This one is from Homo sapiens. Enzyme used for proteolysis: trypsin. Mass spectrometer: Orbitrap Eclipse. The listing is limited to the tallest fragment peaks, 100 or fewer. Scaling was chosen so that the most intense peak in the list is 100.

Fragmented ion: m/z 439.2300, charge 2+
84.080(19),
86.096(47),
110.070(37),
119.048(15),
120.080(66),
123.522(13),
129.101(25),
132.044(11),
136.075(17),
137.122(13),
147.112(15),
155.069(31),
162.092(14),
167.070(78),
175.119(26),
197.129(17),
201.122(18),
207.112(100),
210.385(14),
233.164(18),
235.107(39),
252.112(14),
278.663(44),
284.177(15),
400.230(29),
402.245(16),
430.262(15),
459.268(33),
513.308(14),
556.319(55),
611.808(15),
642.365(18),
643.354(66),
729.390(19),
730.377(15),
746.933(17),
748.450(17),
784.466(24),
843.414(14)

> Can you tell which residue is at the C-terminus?
Arginine (R).

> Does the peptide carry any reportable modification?
No.

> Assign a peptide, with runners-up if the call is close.
SFSPGGGIR 99%

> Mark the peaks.
175.119 y1 +R
402.245 y4 +GGI
459.268 y5 +G
556.319 y6 +P
278.663 y6²⁺
643.354 y7 +S
235.107 b2 +SF
207.112 a2
86.096 imm(L/I)
120.080 imm(F)

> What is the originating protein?
HCLS1-associated protein X-1 (HAX1, O00165), residues 66 to 74.

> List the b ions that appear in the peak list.
b2.